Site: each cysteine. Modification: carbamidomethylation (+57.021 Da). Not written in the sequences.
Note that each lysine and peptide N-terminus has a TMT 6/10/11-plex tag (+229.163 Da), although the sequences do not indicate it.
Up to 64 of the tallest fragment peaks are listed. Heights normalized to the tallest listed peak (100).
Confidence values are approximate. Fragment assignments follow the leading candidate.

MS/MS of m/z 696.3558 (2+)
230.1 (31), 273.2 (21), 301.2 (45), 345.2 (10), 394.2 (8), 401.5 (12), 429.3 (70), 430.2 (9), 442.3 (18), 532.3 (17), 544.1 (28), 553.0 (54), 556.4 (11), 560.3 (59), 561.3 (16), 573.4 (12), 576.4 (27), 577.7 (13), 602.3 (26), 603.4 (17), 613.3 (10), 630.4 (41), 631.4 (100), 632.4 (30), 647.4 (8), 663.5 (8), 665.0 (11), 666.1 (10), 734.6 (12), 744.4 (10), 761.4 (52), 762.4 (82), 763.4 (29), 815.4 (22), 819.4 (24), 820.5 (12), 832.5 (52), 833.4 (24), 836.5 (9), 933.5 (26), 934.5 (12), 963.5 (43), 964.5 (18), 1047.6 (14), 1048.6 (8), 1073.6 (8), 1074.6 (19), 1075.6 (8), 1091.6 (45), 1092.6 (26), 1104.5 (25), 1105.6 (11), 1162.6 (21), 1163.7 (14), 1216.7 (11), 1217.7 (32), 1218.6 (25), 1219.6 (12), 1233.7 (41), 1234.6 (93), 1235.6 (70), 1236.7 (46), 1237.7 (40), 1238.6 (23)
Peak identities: a1 at 273.2, b1 at 301.2, y3 at 345.2, b2 at 429.3, b2 iso1 at 430.2, y4-NH3 at 442.3, a3 at 532.3, y5-NH3 at 556.4, b3 at 560.3, b3 iso1 at 561.3, y5 at 573.4, b4-H2O or y6-NH3 at 613.3, y6 at 630.4, b4 at 631.4, b4 iso1 at 632.4, b5-H2O or y7-NH3 at 744.4, y7 at 761.4, b5 at 762.4, b5 iso1 at 763.4, b6 at 819.4, b6 iso1 at 820.5, y8 at 832.5, y8 iso1 at 833.4, b7 at 933.5, b7 iso1 at 934.5, y9 at 963.5, y9 iso1 at 964.5, b8 at 1047.6, b8 iso1 at 1048.6, y10-H2O at 1073.6, y10-NH3 at 1074.6, y10-NH3 iso1 at 1075.6, y10 at 1091.6, y10 iso1 at 1092.6, b9 at 1104.5, b9 iso1 at 1105.6, b10 at 1217.7, b10 iso1 at 1218.6
Possible peptides:
#1 AQMAMGNNGLR - very strong
Formula: C53[13C]4H99N18[15N]O17S2
Monoisotopic mass: 1390.7012 Da
Mass error: -3.0 ppm
Cleavages seen: 10 of 10
Precursor neutral mass: 1390.697 Da
Order not shown by the fragments: none

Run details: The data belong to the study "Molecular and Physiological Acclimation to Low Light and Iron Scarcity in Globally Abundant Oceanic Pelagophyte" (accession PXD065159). The sample was taken from Pelagomonas calceolata. Sample conditions: strain: CCMP1756; material: cells; medium: Aquil synthetic seawater; mixed conditions: iron replete, deplete and resupply at high and low light, day and night, plus pooled reference; fraction: 10. Cleaved with trypsin. Fragmentation was carried out by CID, with LTQ Orbitrap Velos as the instrument. Low-resolution MS/MS; allow 0.5 m/z on fragment masses.